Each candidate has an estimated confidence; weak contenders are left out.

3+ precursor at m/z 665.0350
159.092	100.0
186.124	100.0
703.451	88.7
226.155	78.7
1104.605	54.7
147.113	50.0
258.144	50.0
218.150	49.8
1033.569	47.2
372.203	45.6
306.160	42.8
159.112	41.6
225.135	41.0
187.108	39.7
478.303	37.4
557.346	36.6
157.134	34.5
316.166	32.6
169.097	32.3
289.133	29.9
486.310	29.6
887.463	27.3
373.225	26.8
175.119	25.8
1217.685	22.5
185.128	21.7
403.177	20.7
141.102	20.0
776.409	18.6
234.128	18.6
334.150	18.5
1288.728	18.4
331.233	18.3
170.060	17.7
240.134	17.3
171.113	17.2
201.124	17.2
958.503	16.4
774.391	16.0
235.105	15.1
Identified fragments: 147.113 = y1 +K; 218.150 = y2 +A; 331.233 = y3 +I; 478.303 = y4 +F; 703.451 = y6 +PK; 1033.569 = y9 +SNE; 1104.605 = y10 +A; 1217.685 = y11 +L; 1288.728 = y12 +A; 186.124 = b2 +GK; 372.203 = b3 +W; 776.409 = b7; 201.124 = y2-NH3; 169.097 = b2-NH3; 157.134 = int(AL-CO); 159.112 = int(SV-CO); 171.113 = int(VA); 185.128 = int(AL); 187.108 = int(SV); 226.155 = int(PK); 240.134 = int(SVA-H2O); 258.144 = int(SVA); 373.225 = int(PKF); 486.310 = int(PKFI); 557.346 = int(PKFIA); 159.092 = imm(W)
Peptide: GKWFSVALASNEPKFIAK
Assignment confidence: 0.99
Also possible: none
Modifications: none
Theoretical neutral mass: 1992.0833 Da
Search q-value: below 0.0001
Stretches of unproven order: G1-K2, F4-V6, S10-E12, P13-K14

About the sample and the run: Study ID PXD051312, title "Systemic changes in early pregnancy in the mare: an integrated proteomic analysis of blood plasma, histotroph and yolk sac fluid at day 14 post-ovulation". Organism(s): Equus caballus. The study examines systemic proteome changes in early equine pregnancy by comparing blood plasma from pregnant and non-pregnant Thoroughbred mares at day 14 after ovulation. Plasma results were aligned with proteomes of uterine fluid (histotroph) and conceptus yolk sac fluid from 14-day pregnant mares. enzyme=trypsin. Fragmentation type: HCD.